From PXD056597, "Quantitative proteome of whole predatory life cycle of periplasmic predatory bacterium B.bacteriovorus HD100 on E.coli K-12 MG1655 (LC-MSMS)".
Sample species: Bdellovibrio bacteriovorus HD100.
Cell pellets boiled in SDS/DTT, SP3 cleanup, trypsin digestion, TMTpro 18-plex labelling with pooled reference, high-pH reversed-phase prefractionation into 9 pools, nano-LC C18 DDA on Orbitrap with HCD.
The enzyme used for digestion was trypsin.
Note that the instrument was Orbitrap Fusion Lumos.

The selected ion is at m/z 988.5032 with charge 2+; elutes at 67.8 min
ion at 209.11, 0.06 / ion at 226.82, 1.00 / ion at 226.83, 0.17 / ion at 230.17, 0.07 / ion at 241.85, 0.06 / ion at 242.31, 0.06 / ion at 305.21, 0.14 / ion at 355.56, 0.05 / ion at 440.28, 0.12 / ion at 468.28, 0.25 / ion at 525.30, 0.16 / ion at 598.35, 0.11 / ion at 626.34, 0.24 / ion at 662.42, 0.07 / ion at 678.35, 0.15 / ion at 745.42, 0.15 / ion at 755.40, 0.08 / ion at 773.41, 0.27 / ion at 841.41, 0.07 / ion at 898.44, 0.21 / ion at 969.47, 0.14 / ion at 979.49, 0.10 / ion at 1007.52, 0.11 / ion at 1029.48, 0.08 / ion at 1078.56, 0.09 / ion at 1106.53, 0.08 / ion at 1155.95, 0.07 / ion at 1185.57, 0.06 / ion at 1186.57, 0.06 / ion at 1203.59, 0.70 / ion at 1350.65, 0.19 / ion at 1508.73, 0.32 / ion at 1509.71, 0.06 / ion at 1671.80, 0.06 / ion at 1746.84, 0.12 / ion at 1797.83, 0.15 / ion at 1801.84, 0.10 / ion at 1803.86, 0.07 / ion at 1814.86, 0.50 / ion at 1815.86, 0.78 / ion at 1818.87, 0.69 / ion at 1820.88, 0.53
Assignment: (tmtpro)-YGTFPHAGYGLGFER (99%)
Mods: a TMTpro tag on the N-terminus; Precursor mass error: +0.3 ppm; Explained intensity: 44%; Cleavages seen: 9 of 14; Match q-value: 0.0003; Protein match: Asparagine--tRNA ligase (asnS, Q6MP15); Location: 474-488; Taxon: Bdellovibrio bacteriovorus; Neutral mass: 1974.992 Da
Fragment matches:
305.21  intact tag
440.28  a1
468.28  b1
525.30  b2
598.35  a3
626.34  b3
678.35  y6
745.42  a4
755.40  b4-H2O
773.41  b4
841.41  y7
898.44  y8
969.47  y9
979.49  precursor-H2O++
1007.52  b6
1078.56  b7
1106.53  y10
1185.57  y11-H2O
1186.57  y11-NH3
1203.59  y11
1350.65  y12
1508.73  y14